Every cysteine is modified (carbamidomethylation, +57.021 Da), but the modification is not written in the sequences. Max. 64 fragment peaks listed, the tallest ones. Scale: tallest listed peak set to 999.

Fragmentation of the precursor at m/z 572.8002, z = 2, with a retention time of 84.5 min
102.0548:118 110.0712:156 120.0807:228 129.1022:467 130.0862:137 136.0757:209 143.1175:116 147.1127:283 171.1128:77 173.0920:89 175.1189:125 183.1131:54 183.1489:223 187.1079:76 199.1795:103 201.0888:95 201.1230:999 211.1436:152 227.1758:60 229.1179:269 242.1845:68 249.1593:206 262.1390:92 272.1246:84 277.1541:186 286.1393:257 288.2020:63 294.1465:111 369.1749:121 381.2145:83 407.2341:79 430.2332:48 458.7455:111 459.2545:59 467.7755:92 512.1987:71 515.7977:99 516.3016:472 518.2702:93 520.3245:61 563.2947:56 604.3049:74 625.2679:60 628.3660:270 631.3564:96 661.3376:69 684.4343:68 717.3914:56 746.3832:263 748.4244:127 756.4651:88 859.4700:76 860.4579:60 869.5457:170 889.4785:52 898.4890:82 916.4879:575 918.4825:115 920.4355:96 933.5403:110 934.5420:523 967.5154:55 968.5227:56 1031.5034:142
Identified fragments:
  147.1127 y(1) +K
  381.2145 y(3) +SF
  518.2702 y(4) +H
  631.3564 y(5) +I
  746.3832 y(6) +D
  859.4700 y(7) +L
  430.2332 y(7) 2+
  916.4879 y(8) +G
  458.7455 y(8) 2+
  229.1179 b(2) +DL
  286.1393 b(3) +G
  129.1022 y(1)-H2O
  130.0862 y(1)-NH3
  277.1541 y(2)-NH3
  201.1230 a(2)
  143.1175 internal LG-CO
  171.1128 internal LG
  110.0712 immonium H
  120.0807 immonium F
Sequences that fit:
#1 DLGLDIHSFK (0.99)
Modifications: none
Chemical formula: C52H81N13O16
Error: -5.7 ppm
Cleavages seen: 7 of 9
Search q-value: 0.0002
Protein: site-specific DNA-methyltransferase (adenine-specific) (RL4665, Q1MA91)
Residues: 71-80
Species: Rhizobium johnstonii

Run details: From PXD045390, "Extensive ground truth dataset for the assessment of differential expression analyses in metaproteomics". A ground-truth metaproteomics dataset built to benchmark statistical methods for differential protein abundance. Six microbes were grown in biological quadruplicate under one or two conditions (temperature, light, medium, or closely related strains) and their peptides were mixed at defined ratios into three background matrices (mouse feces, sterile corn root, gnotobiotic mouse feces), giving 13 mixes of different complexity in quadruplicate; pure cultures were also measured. Digested with trypsin. Spectra from Orbitrap Exploris 480, fragmentation method HCD.